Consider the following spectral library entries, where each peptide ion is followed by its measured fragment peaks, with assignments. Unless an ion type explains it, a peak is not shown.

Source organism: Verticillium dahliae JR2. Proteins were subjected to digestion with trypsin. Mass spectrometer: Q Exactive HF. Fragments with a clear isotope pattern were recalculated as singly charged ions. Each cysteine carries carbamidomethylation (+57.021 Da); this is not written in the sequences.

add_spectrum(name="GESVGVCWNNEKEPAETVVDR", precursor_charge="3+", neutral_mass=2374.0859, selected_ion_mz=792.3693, productMz=[175.119, 187.072, 187.107, 226.119, 244.094, 244.129, 256.093, 274.104, 290.145, 298.140, 317.128, 319.122, 347.115, 355.161, 372.189, 389.217, 412.185, 430.192, 461.160, 488.281, 511.254, 575.204, 589.331, 693.847, 718.370, 742.360, 789.410, 843.903, 886.465, 915.398, 973.452, 993.950, 1015.505, 1143.597, 1272.644, 1483.697, 1500.720, 1846.839, 1984.915, 2002.929, 2101.993], i=[0.16, 0.30, 0.05, 0.02, 0.01, 0.05, 0.35, 0.24, 0.04, 0.04, 0.08, 0.06, 0.05, 0.10, 0.01, 0.06, 0.02, 0.01, 0.03, 0.05, 0.02, 0.01, 0.16, 0.02, 0.06, 0.01, 0.07, 0.14, 0.98, 0.07, 0.11, 0.05, 0.28, 0.15, 0.05, 0.01, 0.15, 0.58, 0.08, 1.00, 0.13], ion=["y1", "b2", "internal SV", "internal SVG-H2O", "internal NE", "internal SVG", "b3-H2O", "b3", "y2", "internal EPA", "internal GVC", "internal CW-CO", "internal CW", "b4-H2O", "y3-NH3", "y3", "b5-H2O", "b5", "internal CWN", "y4", "b6-H2O", "internal CWNN", "y5", "y12++", "y6", "y13-NH3++", "y7", "y14++", "y8", "y15-NH3++", "y16++", "b18++", "y9", "y10", "y11", "y13-NH3", "y13", "y15", "y17-H2O", "y17", "y18"])
Reliability: 0.99

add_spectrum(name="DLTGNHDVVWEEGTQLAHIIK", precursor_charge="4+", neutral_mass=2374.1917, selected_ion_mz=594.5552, productMz=[187.072, 201.124, 229.118, 230.116, 251.151, 260.198, 316.129, 322.188, 368.156, 369.178, 373.281, 435.271, 510.340, 546.311, 581.378, 610.835, 619.839, 694.464, 753.321, 805.489, 822.521, 824.393, 852.387, 923.565, 933.452, 934.439, 951.445, 980.598, 1091.624, 1109.635, 1238.675, 1424.764], i=[0.10, 1.00, 0.20, 0.02, 0.03, 0.10, 0.09, 0.11, 0.06, 0.03, 0.06, 0.07, 0.15, 0.07, 0.21, 0.07, 0.07, 0.19, 0.12, 0.06, 0.10, 0.03, 0.25, 0.05, 0.05, 0.03, 0.19, 0.18, 0.03, 0.10, 0.06, 0.04], ion=["internal EG", "a2", "b2", "internal TQ", "internal HI", "y2", "internal WE", "internal LAH", "b7-H2O++", "b4-H2O", "y3", "internal LAHI", "y4", "y10-H2O++", "y5", "y11-H2O++", "y11++", "y6", "b7", "y7-NH3", "y7", "a8", "b8", "y8", "b17++", "b9-NH3", "b9", "y9", "y10-H2O", "y10", "y11", "y12"])
Reliability: 0.99

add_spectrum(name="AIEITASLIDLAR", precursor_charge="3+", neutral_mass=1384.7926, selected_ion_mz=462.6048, productMz=[145.097, 157.134, 158.092, 173.092, 173.129, 175.119, 185.129, 197.128, 201.124, 215.139, 225.123, 229.121, 243.135, 246.155, 314.172, 342.209, 359.240, 427.253, 457.239, 474.267, 528.305, 587.351, 599.338, 668.361, 686.365, 700.438, 787.470, 858.502, 941.530, 959.550], i=[0.02, 0.46, 0.05, 0.02, 0.06, 0.21, 0.21, 0.05, 0.09, 0.21, 0.04, 0.07, 0.09, 0.12, 0.16, 0.02, 0.50, 0.05, 0.02, 1.00, 0.02, 0.52, 0.02, 0.05, 0.02, 0.11, 0.14, 0.08, 0.02, 0.11], ion=["internal TA-CO", "a2", "y1-NH3", "internal TA", "internal SL-CO", "y1", "b2", "internal IT-H2O", "internal SL", "internal IT", "internal IE-H2O", "y4-NH3++", "internal IE", "y2", "b3", "y3-NH3", "y3", "b4", "y4-NH3", "y4", "b5", "y5", "b6", "b7-H2O", "b7", "y6", "y7", "y8", "y9-H2O", "y9"])
Reliability: 0.99